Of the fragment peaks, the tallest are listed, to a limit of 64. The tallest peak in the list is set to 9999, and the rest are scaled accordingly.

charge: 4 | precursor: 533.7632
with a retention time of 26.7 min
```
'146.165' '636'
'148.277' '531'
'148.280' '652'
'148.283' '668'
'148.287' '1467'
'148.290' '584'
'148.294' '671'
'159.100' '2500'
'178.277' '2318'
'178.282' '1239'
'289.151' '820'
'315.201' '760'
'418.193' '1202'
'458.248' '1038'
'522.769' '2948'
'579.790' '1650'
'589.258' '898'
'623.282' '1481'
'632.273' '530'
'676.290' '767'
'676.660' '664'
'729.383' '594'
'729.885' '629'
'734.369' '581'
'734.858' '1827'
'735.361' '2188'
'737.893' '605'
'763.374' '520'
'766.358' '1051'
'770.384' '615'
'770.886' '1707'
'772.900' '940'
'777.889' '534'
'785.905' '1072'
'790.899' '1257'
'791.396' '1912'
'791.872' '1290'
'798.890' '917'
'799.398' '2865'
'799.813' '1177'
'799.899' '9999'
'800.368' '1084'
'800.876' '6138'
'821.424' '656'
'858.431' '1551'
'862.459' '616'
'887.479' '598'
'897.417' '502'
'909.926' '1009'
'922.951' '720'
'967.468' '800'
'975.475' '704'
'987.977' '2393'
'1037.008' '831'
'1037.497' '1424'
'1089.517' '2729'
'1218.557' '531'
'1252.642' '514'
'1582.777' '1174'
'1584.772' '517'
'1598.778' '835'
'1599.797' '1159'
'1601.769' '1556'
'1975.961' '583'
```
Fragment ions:
m/z 159.100: z1 +R
m/z 315.201: z2 +R
m/z 458.248: z9^2+
m/z 522.769: z10^2+ +E
m/z 579.790: z11^2+ +N
m/z 729.383: z14^2+ +VIS
m/z 772.900: z15^2+ +S
m/z 858.431: z17^2+ +NG
m/z 922.951: z18^2+ +E
m/z 289.151: c3 +SPS
m/z 418.193: c4 +E
m/z 589.258: c6 +NG
m/z 676.290: c7 +S
m/z 975.475: c10 +VIS
m/z 1089.517: c11 +N
m/z 1218.557: c12 +E
m/z 909.926: c19^2+
m/z 987.977: c20^2+ +R
m/z 729.885: z14^2+ isotope
Top candidate: SPSENGSVISNESGKPSSGRR - fairly high
Modified residues: none | Formula: C84H142N30O35 | Error: -0.8 ppm | Share of listed intensity explained: 29% | Backbone bonds with an ion: 9 of 20 | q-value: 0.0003 | Neutral mass: 2131.024 Da | Order not fixed by the main ion series: S1-S3, N5-G6, V8-S10, S13-G19

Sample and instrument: Sample source (organism): Mus musculus. Enzyme used for proteolysis: trypsin. Data were collected with ETD fragmentation on LTQ Orbitrap.